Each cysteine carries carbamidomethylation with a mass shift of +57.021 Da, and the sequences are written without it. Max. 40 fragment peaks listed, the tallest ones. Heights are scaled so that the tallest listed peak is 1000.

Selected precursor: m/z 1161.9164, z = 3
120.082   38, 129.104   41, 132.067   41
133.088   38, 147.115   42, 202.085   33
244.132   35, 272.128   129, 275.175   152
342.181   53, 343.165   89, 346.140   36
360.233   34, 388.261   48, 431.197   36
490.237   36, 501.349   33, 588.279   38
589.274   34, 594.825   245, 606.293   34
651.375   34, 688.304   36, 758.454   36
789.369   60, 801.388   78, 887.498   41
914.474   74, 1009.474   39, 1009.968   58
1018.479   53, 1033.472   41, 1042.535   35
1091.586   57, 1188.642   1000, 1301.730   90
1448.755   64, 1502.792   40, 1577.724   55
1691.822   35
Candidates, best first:
#1 DGVAFDGGKGENTSLELGSNSFIPGFEEQLIGAK - fairly confident, 90%
Modified residues: none
Molecular formula: C153H235N39O54
Theoretical neutral mass: 3482.6842 Da
Bond coverage: 15 of 33
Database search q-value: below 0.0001
Taxon: Carnobacterium divergens
Fragment matches: [(120.082, "imm(F)"), (129.104, "y(1)-H2O"), (147.115, "y(1)"), (202.085, "SN internal"), (244.132, "a(3)"), (272.128, "b(3)"), (275.175, "y(3)"), (343.165, "b(4)"), (346.140, "GSNS internal"), (388.261, "y(4)"), (431.197, "PGFE internal"), (490.237, "b(5)"), (501.349, "y(5)"), (594.825, "y(11) 2+"), (688.304, "PGFEEQ internal"), (758.454, "y(7)"), (789.369, "b(16) 2+"), (887.498, "y(8)"), (1009.474, "b(21)-H2O 2+"), (1009.968, "b(21)-NH3 2+"), (1018.479, "b(21) 2+"), (1033.472, "b(11)"), (1091.586, "y(10)"), (1188.642, "y(11)"), (1301.730, "y(12)"), (1577.724, "b(16)")]

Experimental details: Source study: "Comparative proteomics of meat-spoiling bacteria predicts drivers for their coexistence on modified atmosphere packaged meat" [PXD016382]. Conditions of this sample: material: bacterial cells; medium: meat simulation medium; time: exponential growth phase. Protease: trypsin. Acquisition details: instrument Q Exactive HF-X, fragmentation HCD.